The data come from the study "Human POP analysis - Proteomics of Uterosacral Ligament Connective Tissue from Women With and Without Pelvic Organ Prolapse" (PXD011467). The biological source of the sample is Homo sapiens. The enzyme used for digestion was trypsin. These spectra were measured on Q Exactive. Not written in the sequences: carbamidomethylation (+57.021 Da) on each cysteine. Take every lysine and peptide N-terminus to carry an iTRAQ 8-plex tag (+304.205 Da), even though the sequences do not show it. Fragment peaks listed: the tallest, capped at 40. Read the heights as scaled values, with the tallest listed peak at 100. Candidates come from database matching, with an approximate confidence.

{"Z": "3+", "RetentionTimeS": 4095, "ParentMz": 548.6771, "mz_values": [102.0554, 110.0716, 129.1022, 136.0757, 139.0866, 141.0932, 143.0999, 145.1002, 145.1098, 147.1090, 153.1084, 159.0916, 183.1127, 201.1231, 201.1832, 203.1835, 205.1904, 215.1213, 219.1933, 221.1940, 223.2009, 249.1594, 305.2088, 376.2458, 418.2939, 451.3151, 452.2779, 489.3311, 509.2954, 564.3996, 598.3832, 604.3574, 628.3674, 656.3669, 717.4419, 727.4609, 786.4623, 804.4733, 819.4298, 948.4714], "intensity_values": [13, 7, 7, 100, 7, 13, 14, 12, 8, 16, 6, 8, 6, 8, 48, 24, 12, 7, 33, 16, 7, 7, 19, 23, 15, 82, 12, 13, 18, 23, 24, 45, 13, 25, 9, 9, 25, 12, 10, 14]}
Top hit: ALDLSLYLK
Confidence in the match: secure, 99%
Could also be: none
Monoisotopic mass: 1643.0119 Da
Precursor error: -1.5 ppm
Matched intensity: 48%
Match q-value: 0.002
From protein: Endoplasmic reticulum aminopeptidase 1 (ERAP1, Q9NZ08)
Order not shown by the fragments: none
Peak labels:
y1	451.3151
y2	564.3996
y3	727.4609
b1	376.2458
b2	489.3311
b3	604.3574
b4	717.4419
b5	804.4733
b5-H2O	786.4623
int LS-H2O	183.1127
int LS	201.1231
imm Y	136.0757
cleaved tag	305.2088